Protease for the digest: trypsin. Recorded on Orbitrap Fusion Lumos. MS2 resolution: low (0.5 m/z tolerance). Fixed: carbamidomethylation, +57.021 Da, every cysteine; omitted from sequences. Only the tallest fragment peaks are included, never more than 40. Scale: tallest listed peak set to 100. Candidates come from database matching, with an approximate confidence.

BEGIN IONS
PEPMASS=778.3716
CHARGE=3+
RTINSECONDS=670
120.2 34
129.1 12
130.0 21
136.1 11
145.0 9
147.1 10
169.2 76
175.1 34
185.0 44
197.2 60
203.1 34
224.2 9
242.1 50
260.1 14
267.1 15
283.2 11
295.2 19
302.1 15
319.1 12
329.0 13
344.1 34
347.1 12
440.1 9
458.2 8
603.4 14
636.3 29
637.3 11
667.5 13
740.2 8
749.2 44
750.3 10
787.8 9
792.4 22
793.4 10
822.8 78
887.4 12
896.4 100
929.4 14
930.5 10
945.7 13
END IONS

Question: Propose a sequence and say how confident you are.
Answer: DSGSPVFFYEFQHRPSSFAK
ID confidence: almost certain, 99%

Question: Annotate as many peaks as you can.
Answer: 120.2 immonium F, 129.1 y1-H2O, 130.0 y1-NH3, 136.1 immonium Y, 147.1 y1, 175.1 a2, 185.0 b2-H2O, 203.1 b2, 242.1 b3-H2O, 260.1 b3, 329.0 b4-H2O, 347.1 b4, 636.3 y6, 637.3 y6 13C, 667.5 y11++, 749.2 y12++, 792.4 y7, 793.4 y7 13C, 822.8 y13++, 896.4 y14++, 929.4 y8, 930.5 y8 13C, 945.7 y15++

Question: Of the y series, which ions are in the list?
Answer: y1, y6, y7, y8, y11, y12, y13, y14 and y15.

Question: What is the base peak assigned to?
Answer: Assignment for m/z 896.4: y14++, i.e. the last 14 residues (FFYEFQHRPSSFAK), charge 2+.

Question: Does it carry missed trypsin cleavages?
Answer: None present.

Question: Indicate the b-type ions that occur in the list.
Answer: b2, b3 and b4.